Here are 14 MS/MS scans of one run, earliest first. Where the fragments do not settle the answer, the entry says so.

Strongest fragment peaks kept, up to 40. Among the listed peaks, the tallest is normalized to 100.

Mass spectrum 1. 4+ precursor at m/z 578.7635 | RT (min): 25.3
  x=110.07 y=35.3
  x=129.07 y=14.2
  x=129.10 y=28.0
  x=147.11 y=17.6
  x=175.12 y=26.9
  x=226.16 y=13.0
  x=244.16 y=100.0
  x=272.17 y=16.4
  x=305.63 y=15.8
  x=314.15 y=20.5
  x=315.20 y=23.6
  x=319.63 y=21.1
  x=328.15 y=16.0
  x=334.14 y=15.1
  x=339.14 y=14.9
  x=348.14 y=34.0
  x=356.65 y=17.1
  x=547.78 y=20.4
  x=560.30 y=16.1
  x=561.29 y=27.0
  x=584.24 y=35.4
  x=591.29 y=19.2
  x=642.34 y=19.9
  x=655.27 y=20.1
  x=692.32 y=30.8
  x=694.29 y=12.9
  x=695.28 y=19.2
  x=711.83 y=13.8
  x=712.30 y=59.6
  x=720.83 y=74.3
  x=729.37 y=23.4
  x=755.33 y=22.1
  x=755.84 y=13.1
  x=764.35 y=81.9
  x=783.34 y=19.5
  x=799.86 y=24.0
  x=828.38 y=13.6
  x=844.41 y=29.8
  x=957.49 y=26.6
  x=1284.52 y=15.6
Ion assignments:
147.11 → y1 +K
244.16 → y2 +P
315.20 → y3 +A
642.34 → y6 +PTE
729.37 → y7 +S
844.41 → y8 +D
957.49 → y9 +L
547.78 → y10^2+ +H
591.29 → y11^2+ +S
692.32 → y13^2+ +SD
720.83 → y14^2+ +G
764.35 → y15^2+ +S
799.86 → y16^2+ +A
828.38 → y17^2+ +G
584.24 → b6
655.27 → b7 +A
328.15 → b7^2+
712.30 → b8 +G
356.65 → b8^2+
783.34 → b9 +A
129.10 → y1-H2O
226.16 → y2-H2O
711.83 → y14-H2O^2+
755.33 → y15-H2O^2+
755.84 → y15-NH3^2+
319.63 → b7-NH3^2+
694.29 → b8-H2O
695.28 → b8-NH3
348.14 → b8-NH3^2+
129.07 → int. AG
314.15 → int. NAGA
110.07 → Imm-H
Sequence: SSHTGNAGASGSDSHLDSPTEAPK at M+2
Reliability: 0.99
Next best: none in contention
Mods: none; Protein: Protein SCAI (AXG93_3242s1120, A0A176WGX8); Order not fixed by the main ion series: S1-N6, S12-D13, P19-E21

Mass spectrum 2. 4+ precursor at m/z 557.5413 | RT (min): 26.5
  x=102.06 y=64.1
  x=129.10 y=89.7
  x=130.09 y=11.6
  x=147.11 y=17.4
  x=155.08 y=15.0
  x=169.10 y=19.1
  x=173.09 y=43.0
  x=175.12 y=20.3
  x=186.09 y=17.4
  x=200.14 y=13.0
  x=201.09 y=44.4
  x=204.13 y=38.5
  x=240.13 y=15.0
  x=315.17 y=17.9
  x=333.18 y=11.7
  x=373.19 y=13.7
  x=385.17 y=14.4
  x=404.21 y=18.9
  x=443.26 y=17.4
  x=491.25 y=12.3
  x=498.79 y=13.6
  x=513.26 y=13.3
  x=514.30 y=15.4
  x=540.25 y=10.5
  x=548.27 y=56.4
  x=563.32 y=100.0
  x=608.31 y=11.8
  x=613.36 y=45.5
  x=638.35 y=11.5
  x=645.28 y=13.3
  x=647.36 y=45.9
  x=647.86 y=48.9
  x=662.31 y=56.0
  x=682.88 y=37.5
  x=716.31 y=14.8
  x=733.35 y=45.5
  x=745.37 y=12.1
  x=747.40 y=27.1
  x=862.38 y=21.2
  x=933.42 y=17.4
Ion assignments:
147.11 → y1 +K
204.13 → y2 +G
333.18 → y3 +E
404.21 → y4 +A
491.25 → y5 +S
548.27 → y6 +G
662.31 → y7 +N
733.35 → y8 +A
862.38 → y9 +E
933.42 → y10 +A
200.14 → b2 +KA
443.26 → b5 +TAA
514.30 → b6 +A
613.36 → b7 +V
498.79 → b11^2+
563.32 → b12^2+ +E
647.36 → b14^2+ +PA
682.88 → b15^2+ +A
747.40 → b16^2+ +E
608.31 → b20^3+
129.10 → y1-H2O
130.09 → y1-NH3
315.17 → y3-H2O
645.28 → y7-NH3
716.31 → y8-NH3
638.35 → b14-H2O^2+
155.08 → int. AT-H2O
169.10 → int. PA
173.09 → int. AT
186.09 → int. AN
201.09 → int. AE
240.13 → int. PAA
385.17 → int. PSAE
102.06 → Imm-E
647.86 → b14^2+ M+1
Sequence: KATAAAVKPSAEPAAEANGSAEGK at M+1
Reliability: 0.99
Next best: none in contention
Mods: none; Protein: Clu domain-containing protein (Mp_6g08800, A0AAF6BQ08); Order not fixed by the main ion series: K1-A2, T3-A5, K8-A11, P13-A14

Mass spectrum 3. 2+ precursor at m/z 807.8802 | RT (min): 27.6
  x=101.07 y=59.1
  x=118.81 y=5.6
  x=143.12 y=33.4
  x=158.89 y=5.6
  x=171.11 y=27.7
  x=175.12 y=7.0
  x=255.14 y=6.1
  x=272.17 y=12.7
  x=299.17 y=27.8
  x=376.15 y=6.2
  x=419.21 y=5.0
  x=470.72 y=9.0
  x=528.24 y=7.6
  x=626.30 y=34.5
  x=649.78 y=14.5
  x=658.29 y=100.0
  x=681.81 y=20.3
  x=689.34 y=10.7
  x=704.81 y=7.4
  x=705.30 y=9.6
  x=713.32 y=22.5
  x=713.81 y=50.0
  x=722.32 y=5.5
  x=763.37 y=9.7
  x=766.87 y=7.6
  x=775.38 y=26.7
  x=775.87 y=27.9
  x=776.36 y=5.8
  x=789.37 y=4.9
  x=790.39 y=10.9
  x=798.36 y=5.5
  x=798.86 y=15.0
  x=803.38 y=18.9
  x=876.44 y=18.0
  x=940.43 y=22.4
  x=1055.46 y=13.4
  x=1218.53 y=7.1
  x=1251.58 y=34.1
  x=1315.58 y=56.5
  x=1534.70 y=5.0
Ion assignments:
175.12 → y1 +R
272.17 → y2 +P
419.21 → y3 +M[+15.9949]
689.34 → y6 +GNV
803.38 → y7 +N
940.43 → y8 +H
470.72 → y8^2+
1055.46 → y9 +D
528.24 → y9^2+
1218.53 → y10 +Y
1315.58 → y11 +P
658.29 → y11^2+
722.32 → y12^2+ +Q
171.11 → b2 +AV
299.17 → b3 +Q
255.14 → y2-NH3
876.44 → y8-CH4SO
1251.58 → y11-CH4SO
626.30 → y11-CH4SO^2+
649.78 → y11-NH3^2+
713.32 → y12-H2O^2+
713.81 → y12-NH3^2+
143.12 → a2
775.38 → prec-CH4SO^2+
798.36 → prec-H2O^2+
798.86 → prec-NH3^2+
376.15 → int. PYD
101.07 → Imm-Q
775.87 → prec-CH4SO^2+ M+1
Sequence: AVQPYDHNGNVM[+15.9949]PR at M+1
Reliability: 0.99
Next best: none in contention
Mods: oxidation on M12; Protein: MOSC domain-containing protein (Mp_4g08920, A0AAF6B7X2); Order not fixed by the main ion series: A1-V2, G9-V11

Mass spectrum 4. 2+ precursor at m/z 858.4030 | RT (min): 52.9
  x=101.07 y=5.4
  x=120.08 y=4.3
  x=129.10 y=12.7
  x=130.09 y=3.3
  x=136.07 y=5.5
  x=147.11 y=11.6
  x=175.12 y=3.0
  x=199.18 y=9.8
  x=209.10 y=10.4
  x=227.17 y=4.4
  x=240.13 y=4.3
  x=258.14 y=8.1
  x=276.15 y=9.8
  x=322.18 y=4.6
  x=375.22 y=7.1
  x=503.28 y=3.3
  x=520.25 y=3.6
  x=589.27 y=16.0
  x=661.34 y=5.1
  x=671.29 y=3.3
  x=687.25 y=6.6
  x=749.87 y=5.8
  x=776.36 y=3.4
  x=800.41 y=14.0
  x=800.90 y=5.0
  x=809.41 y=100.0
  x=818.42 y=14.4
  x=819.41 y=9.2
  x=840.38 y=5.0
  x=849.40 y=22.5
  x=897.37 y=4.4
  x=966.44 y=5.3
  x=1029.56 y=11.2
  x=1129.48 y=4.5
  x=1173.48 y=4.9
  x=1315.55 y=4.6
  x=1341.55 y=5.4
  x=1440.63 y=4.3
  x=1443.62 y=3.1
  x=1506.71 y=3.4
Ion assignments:
147.11 → y1 +K
276.15 → y2 +E
375.22 → y3 +V
503.28 → y4 +Q
661.34 → y6 +SA
819.41 → y8 +GT
1029.56 → y10 +PL
520.25 → b4
687.25 → b5 +S[+79.9663]
897.37 → b7 +PL
1341.55 → b12
671.29 → b12^2+
1440.63 → b13 +V
129.10 → y1-H2O
130.09 → y1-NH3
258.14 → y2-H2O
589.27 → b5-H3PO4
776.36 → b14-H2O^2+
809.41 → prec-H3PO4^2+
849.40 → prec-H2O^2+
101.07 → Imm-Q
120.08 → Imm-F
Sequence: FSERS[+79.9663]PLGTSAQVEK
Reliability: 0.98
Next best: none in contention
Mods: phosphorylation on S5; Error: -0.7 ppm; Protein: Uncharacterized protein (AXG93_3102s1480, A0A176W9S1); Order not fixed by the main ion series: F1-R4, P6-L7, G8-T9, S10-A11

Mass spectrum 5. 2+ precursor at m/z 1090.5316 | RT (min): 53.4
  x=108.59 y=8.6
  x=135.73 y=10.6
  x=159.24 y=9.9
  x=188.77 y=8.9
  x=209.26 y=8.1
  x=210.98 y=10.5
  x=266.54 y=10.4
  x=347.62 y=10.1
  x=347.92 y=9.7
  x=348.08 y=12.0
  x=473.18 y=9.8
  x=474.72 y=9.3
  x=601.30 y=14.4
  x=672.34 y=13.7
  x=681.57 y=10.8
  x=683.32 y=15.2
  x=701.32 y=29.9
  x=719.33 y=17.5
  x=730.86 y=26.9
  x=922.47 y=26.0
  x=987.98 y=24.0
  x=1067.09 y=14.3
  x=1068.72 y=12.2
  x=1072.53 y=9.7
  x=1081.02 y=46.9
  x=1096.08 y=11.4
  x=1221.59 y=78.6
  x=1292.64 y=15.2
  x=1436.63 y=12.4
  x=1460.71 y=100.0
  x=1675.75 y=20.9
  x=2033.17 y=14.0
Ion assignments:
601.30 → y6
672.34 → y7 +A
922.47 → y9 +HL
1221.59 → y12 +PSD
1292.64 → y13 +A
1460.71 → y15 +PA
730.86 → y15^2+
987.98 → y21^2+
719.33 → b8
701.32 → b8-H2O
1081.02 → prec-H2O^2+
Sequence: FGPTTGGTPAAPSDHLAGSNAPR at M+1
Reliability: 0.90
Next best: none in contention
Mods: none; Protein: MI domain-containing protein (AXG93_960s1220, A0A176VG49); Order not fixed by the main ion series: F1-G2, P3-T8, P9-A10, P12-D14, H15-L16, G18-R23

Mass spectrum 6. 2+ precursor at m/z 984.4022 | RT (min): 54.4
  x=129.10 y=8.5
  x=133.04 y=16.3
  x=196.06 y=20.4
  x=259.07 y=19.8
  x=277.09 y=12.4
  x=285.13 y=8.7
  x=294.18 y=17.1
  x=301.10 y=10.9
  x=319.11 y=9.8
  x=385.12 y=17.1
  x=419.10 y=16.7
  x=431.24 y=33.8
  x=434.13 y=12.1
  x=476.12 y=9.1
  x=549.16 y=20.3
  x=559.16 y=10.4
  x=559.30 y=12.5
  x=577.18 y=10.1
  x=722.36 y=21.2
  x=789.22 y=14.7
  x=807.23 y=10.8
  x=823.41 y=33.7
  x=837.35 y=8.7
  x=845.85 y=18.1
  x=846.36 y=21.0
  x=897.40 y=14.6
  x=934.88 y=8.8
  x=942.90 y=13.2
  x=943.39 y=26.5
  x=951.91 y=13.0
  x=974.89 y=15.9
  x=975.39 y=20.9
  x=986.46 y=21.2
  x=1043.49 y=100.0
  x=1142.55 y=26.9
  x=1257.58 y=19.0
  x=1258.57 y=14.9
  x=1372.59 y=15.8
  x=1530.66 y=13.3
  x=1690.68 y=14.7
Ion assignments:
294.18 → y2 +FK
431.24 → y3 +H
559.30 → y4 +Q
722.36 → y5 +Y
823.41 → y6 +T
986.46 → y7 +Y
1043.49 → y8 +G
1142.55 → y9 +V
1257.58 → y10 +D
1372.59 → y11 +D
1530.66 → y13 +GT
1690.68 → y14 +C[+57.0215]
845.85 → y14^2+
277.09 → b2 +EM[+15.9949]
129.10 → y1-H2O
837.35 → y14-NH3^2+
259.07 → b2-H2O
419.10 → b3-H2O
476.12 → b4-H2O
577.18 → b5-H2O
807.23 → b7-H2O
974.89 → prec-H2O^2+
975.39 → prec-NH3^2+
285.13 → int. HF
301.10 → int. C[+57.0215]GT-H2O
319.11 → int. C[+57.0215]GT
434.13 → int. C[+57.0215]GTD
133.04 → Imm-C(cam)
846.36 → y14^2+ M+1
Sequence: EM[+15.9949]C[+57.0215]GTDDVGYTYQHFK at M+1
Reliability: 0.99
Next best: none in contention
Mods: oxidation on M2 and carbamidomethylation on C3; Protein: Aspartyl aminopeptidase (AXG93_1712s1670, A0A176VZ18); Order not fixed by the main ion series: E1-M2, G4-T5, F15-K16

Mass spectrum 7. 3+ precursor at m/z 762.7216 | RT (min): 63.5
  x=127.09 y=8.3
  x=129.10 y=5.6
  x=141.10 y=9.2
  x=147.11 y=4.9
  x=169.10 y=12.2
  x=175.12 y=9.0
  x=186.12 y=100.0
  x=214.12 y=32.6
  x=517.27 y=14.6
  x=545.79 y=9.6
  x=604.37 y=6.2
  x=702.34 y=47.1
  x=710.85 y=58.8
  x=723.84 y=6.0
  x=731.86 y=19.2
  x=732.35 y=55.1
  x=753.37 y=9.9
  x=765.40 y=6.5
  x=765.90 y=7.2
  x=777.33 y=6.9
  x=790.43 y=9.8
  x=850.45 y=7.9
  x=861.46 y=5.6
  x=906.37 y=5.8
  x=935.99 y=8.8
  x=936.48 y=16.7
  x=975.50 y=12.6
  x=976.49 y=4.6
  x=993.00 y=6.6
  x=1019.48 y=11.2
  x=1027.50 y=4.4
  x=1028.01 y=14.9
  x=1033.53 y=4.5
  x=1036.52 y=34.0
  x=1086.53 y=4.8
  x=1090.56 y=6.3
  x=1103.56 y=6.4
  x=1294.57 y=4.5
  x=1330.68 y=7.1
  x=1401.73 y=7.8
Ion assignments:
147.11 → y1 +K
604.37 → y5
790.43 → y7 +GE
861.46 → y8 +A
975.50 → y9 +N
1103.56 → y10 +Q
1330.68 → y12 +NL
1401.73 → y13 +A
765.40 → y14^2+ +Q
850.45 → y16^2+ +GI
935.99 → y18^2+ +GN
993.00 → y19^2+ +N
1036.52 → y20^2+ +S
214.12 → b2 +NV
129.10 → y1-H2O
1086.53 → y10-NH3
1028.01 → y20-NH3^2+
186.12 → a2
765.90 → y14^2+ M+1
936.48 → y18^2+ M+1
Sequence: NVSNGNGIQANLQNAGESLKEK at M+1
Reliability: 0.99
Next best: none in contention
Mods: none; Protein: Uncharacterized protein (AXG93_1478s1080, A0A176VNK7); Order not fixed by the main ion series: N1-V2, G5-N6, G7-I8, N11-L12, G16-E17, S18-E21

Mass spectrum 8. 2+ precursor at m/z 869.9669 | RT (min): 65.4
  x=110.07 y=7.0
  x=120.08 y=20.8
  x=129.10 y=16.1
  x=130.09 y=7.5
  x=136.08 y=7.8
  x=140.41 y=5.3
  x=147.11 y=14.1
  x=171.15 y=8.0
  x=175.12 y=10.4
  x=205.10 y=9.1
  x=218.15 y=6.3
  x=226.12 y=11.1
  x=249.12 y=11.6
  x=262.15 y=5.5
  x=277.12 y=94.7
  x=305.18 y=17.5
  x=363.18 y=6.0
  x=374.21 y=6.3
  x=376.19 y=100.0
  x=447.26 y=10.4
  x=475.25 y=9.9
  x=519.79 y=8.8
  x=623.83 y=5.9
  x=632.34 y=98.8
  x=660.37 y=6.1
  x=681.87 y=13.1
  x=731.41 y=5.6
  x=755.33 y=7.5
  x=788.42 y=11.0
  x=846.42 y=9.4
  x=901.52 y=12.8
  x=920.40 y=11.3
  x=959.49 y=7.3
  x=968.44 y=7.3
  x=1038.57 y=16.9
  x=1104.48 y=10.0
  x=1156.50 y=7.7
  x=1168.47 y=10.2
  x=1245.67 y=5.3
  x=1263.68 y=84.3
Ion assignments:
147.11 → y1 +K
218.15 → y2 +A
305.18 → y3 +S
660.37 → y6 +NQI
788.42 → y7 +Q
1038.57 → y9 +HI
519.79 → y9^2+
1263.68 → y11 +PQ
632.34 → y11^2+
681.87 → y12^2+ +V
731.41 → y13^2+ +V
277.12 → b2 +FE
376.19 → b3 +V
475.25 → b4 +V
129.10 → y1-H2O
130.09 → y1-NH3
1245.67 → y11-H2O
623.83 → y11-NH3^2+
249.12 → a2
447.26 → a4
226.12 → int. PQ
363.18 → int. PQH
110.07 → Imm-H
120.08 → Imm-F
Sequence: FEVVPQHIQNQISAK at M+1
Reliability: 0.99
Next best: none in contention
Mods: none; Protein: Elongation factor G, chloroplastic (AXG93_4577s1040, A0A176W5Y1); Order not fixed by the main ion series: F1-E2, P5-Q6, H7-I8, N10-I12

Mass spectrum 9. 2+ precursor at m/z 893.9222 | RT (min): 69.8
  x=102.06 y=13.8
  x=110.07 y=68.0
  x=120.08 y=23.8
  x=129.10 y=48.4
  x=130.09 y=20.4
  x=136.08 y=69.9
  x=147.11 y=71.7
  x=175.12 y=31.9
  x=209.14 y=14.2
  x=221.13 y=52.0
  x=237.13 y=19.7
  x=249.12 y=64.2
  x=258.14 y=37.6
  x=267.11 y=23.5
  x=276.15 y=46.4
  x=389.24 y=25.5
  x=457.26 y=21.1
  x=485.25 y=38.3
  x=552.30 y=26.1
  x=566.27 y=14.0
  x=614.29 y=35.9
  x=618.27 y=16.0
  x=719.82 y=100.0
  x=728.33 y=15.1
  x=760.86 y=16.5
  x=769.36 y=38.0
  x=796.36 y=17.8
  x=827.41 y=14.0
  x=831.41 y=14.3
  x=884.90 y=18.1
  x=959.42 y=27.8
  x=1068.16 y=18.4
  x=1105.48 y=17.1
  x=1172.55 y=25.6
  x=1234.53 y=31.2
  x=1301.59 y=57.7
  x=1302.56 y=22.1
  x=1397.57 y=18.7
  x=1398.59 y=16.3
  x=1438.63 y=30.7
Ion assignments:
147.11 → y1 +K
276.15 → y2 +E
389.24 → y3 +L
552.30 → y4 +Y
796.36 → y6 +DE
959.42 → y7 +Y
1172.55 → y9 +NV
1301.59 → y10 +E
1438.63 → y11 +H
719.82 → y11^2+
769.36 → y12^2+ +V
249.12 → b2 +TF
485.25 → b4 +VH
614.29 → b5 +E
728.33 → b6 +N
827.41 → b7 +V
1105.48 → b9 +YD
1234.53 → b10 +E
129.10 → y1-H2O
130.09 → y1-NH3
258.14 → y2-H2O
221.13 → a2
457.26 → a4
884.90 → prec-NH3^2+
209.14 → int. VH-CO
237.13 → int. VH
267.11 → int. HE
102.06 → Imm-E
110.07 → Imm-H
120.08 → Imm-F
136.08 → Imm-Y
Sequence: TFVHENVYDEYLEK at M+1
Reliability: 0.99
Next best: none in contention
Mods: none; Protein: Aldehyde dehydrogenase domain-containing protein (AXG93_3825s1230, A0A176W9A7); Order not fixed by the main ion series: T1-F2

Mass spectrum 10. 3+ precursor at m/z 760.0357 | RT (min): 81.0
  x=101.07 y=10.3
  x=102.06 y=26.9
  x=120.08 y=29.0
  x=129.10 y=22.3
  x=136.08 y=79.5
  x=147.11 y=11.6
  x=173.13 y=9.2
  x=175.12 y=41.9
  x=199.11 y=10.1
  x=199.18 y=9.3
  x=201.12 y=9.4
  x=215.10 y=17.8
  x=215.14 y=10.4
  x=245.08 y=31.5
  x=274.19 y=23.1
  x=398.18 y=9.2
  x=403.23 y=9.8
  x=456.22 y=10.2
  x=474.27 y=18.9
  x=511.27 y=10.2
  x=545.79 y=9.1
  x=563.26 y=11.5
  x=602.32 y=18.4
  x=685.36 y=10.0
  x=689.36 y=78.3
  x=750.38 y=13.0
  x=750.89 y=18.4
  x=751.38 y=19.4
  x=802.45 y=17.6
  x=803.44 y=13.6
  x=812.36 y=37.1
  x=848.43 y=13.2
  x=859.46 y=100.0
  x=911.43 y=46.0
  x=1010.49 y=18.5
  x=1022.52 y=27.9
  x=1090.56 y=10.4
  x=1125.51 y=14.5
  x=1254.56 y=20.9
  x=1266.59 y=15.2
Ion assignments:
175.12 → y1 +R
274.19 → y2 +V
403.23 → y3 +E
474.27 → y4 +A
602.32 → y5 +Q
689.36 → y6 +S
859.46 → y8 +GL
1022.52 → y9 +Y
1266.59 → y11 +DE
398.18 → b3 +M[+15.9949]LH
511.27 → b4 +L
812.36 → b7 +ADD
911.43 → b8 +V
456.22 → b8^2+
1010.49 → b9 +V
1125.51 → b10 +D
563.26 → b10^2+
1254.56 → b11 +E
173.13 → int. LS-CO
201.12 → int. LS
215.10 → int. DV
245.08 → int. DE
101.07 → Imm-Q
102.06 → Imm-E
136.08 → Imm-Y
Sequence: M[+15.9949]LHLADDVVDEYGLSQAEVR at M+2
Reliability: 0.90
Next best: MLH[+15.9949]LADDVVDEYGLSQAEVR at M+2 - 0.10
The peaks do not settle the modification site.
Mods: oxidation on M1; Protein: CG-1 domain-containing protein (AXG93_3016s1380, A0A176WCI9); Order not fixed by the main ion series: M1-H3, A5-D7, G13-L14

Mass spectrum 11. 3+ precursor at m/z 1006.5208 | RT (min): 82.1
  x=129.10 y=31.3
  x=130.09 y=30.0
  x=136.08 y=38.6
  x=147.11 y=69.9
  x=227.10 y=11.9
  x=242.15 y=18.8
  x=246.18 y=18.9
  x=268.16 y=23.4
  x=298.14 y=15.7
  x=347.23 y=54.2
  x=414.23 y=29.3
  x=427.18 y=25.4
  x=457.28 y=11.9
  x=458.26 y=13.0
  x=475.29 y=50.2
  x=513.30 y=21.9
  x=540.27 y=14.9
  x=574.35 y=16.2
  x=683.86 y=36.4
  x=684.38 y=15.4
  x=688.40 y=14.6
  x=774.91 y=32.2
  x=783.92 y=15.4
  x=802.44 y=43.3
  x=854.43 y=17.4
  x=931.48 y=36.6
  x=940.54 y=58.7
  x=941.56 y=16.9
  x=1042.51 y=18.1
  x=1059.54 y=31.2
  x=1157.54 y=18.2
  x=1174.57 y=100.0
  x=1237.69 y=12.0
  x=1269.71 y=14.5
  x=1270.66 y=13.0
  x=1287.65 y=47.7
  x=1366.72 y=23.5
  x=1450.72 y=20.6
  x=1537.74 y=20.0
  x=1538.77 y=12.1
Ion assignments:
147.11 → y1 +K
246.18 → y2 +V
347.23 → y3 +T
475.29 → y4 +Q
574.35 → y5 +V
688.40 → y6 +N
802.44 → y7 +N
931.48 → y8 +E
1059.54 → y9 +Q
1174.57 → y10 +D
1287.65 → y11 +L
1450.72 → y12 +Y
1537.74 → y13 +S
414.23 → b4
513.30 → b5 +V
940.54 → b9
1237.69 → b12 +PEA
1366.72 → b13 +E
683.86 → b13^2+
783.92 → b15^2+ +LS
129.10 → y1-H2O
130.09 → y1-NH3
457.28 → y4-H2O
458.26 → y4-NH3
1042.51 → y9-NH3
1157.54 → y10-NH3
268.16 → b3-H2O
774.91 → b15-H2O^2+
227.10 → int. PE
242.15 → int. IQ
298.14 → int. PEA
427.18 → int. PEAE
540.27 → int. PEAEL
136.08 → Imm-Y
Sequence: ATIQVGEKLPEAELSYLDQENNVQTVK at M+1
Reliability: 0.99
Next best: none in contention
Mods: none; Protein: peptidylprolyl isomerase (AXG93_1406s1220, A0A176W0D8); Order not fixed by the main ion series: A1-Q4, G6-L9, P10-A12

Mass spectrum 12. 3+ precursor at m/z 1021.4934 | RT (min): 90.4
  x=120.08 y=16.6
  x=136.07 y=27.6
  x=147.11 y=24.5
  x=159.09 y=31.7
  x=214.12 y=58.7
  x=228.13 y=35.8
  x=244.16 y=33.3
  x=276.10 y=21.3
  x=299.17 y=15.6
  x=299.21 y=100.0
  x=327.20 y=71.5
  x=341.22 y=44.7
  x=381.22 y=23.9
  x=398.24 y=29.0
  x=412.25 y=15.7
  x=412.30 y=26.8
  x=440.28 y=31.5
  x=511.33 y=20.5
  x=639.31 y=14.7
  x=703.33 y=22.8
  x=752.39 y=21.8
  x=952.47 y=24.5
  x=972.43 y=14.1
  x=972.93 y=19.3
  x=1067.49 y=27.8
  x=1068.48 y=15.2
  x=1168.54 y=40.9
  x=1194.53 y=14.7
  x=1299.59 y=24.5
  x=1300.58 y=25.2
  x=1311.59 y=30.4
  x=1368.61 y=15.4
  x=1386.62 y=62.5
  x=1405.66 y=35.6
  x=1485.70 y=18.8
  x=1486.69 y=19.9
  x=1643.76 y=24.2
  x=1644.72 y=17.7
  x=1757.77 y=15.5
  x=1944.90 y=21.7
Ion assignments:
147.11 → y1 +K
244.16 → y2 +P
381.22 → y3 +H
639.31 → y5 +EE
752.39 → y6 +L
952.47 → y8 +AE
1067.49 → y9 +D
1168.54 → y10 +T
1299.59 → y11 +M
1386.62 → y12 +S
1485.70 → y13 +V
1643.76 → y15 +GT
972.93 → y17^2+ +WN[+0.9840]
1194.53 → y21^2+
1311.59 → y23^2+ +AY
214.12 → b3 +VGG
327.20 → b4 +L
440.28 → b5 +I
511.33 → b6 +A
1368.61 → y12-H2O
299.21 → a4
228.13 → int. GGL
341.22 → int. GGLI
136.07 → Imm-Y
159.09 → Imm-W
1486.69 → y13 M+1
Sequence: VGGLIAYDNTLWN[+0.9840]GTVSMTDAELEEHPK at M+1
Reliability: 0.70
Next best: VGGLIAYDN[+0.9840]TLWNGTVSMTDAELEEHPK at M+1 - 0.10; VGGLIAYDNTLWNGTVSMTDAELEEHPK at M+2 - 0.05
Either deamidation, or the instrument picked a heavier isotope.
Protein: Caffeoyl-CoA O-methyltransferase (AXG93_3114s1110, A0A176W836)

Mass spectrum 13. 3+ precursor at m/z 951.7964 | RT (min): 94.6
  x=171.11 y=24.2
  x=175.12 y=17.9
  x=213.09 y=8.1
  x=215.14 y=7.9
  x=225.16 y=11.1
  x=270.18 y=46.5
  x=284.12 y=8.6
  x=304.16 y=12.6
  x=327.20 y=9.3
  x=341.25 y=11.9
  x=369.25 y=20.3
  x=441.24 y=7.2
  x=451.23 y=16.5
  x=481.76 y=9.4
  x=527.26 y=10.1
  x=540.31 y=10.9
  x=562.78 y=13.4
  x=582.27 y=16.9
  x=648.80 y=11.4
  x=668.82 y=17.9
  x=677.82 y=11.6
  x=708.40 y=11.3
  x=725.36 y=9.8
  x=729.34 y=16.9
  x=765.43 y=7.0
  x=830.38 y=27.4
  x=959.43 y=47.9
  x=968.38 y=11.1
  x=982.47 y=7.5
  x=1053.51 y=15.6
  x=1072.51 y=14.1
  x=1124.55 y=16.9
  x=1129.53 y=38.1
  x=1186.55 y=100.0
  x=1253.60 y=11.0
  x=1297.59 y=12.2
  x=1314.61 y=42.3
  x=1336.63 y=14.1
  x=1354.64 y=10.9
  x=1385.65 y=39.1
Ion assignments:
175.12 → y1 +R
304.16 → y2 +E
451.23 → y3 +F
582.27 → y4 +M
729.34 → y5 +F
830.38 → y6 +T
959.43 → y7 +E
1072.51 → y8 +I
1129.53 → y9 +G
1186.55 → y10 +G
1314.61 → y11 +Q
1385.65 → y12 +A
171.11 → b2 +VA
270.18 → b3 +V
369.25 → b4 +V
540.31 → b7 +GGG
708.40 → b9 +PA
765.43 → b10 +G
982.47 → b12 +GC[+57.0215]
1053.51 → b13 +A
1124.55 → b14 +A
1253.60 → b15 +E
1354.64 → b16 +T
1297.59 → y11-NH3
648.80 → y11-H2O^2+
1336.63 → b16-H2O
341.25 → a4
215.14 → int. TL
327.20 → int. AVVG
Sequence: VAVVGGGPAGGC[+57.0215]AAETLAQGGIETFMFER at M+1
Reliability: 0.99
Next best: none in contention
Mods: carbamidomethylation on C12; Order not fixed by the main ion series: V1-A2, P8-A9, G11-C12

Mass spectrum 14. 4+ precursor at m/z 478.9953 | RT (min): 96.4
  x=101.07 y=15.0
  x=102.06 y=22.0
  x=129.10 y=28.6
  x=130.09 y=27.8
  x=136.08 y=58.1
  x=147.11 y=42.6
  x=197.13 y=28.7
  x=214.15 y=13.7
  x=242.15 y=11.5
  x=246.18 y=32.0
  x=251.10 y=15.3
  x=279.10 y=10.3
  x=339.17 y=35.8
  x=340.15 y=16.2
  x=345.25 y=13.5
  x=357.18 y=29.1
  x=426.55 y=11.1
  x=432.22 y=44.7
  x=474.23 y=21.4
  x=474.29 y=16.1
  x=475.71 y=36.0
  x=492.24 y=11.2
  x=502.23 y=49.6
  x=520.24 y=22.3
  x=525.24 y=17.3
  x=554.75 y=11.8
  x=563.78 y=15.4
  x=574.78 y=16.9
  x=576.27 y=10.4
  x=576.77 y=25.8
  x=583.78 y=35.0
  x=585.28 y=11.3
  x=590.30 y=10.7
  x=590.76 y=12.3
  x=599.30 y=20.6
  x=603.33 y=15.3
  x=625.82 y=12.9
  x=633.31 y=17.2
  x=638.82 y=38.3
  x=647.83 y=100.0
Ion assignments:
147.11 → y1 +K
246.18 → y2 +V
345.25 → y3 +V
474.29 → y4 +E
563.78 → y10^2+
599.30 → y11^2+ +A
647.83 → y12^2+ +P
242.15 → b2 +QL
357.18 → b3 +D
520.24 → b4 +Y
129.10 → y1-H2O
130.09 → y1-NH3
590.30 → y11-H2O^2+
638.82 → y12-H2O^2+
339.17 → b3-H2O
340.15 → b3-NH3
502.23 → b4-H2O
101.07 → a1
214.15 → a2
492.24 → a4
197.13 → int. VP
251.10 → int. DY-CO
279.10 → int. DY
102.06 → Imm-E
136.08 → Imm-Y
Sequence: QLDYVPATISALEEVVK, carrying a calcium ion in place of two protons (+37.947 Da) at an undetermined site
Reliability: 0.90
Next best: none in contention

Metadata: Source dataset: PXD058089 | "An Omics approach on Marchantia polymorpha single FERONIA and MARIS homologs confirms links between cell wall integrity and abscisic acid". Sampled organism(s): Marchantia polymorpha. Sample conditions: run type: fraction series; material: thallus with rhizoids; pooled conditions: Tak-1, Tak-2, Mpfer-1, Mpmri-1; extract: strong cation exchange fractionation; fraction: SCX fraction 7. Peptides were generated by digestion with trypsin. Instrument: Q Exactive Plus (fragmentation by HCD).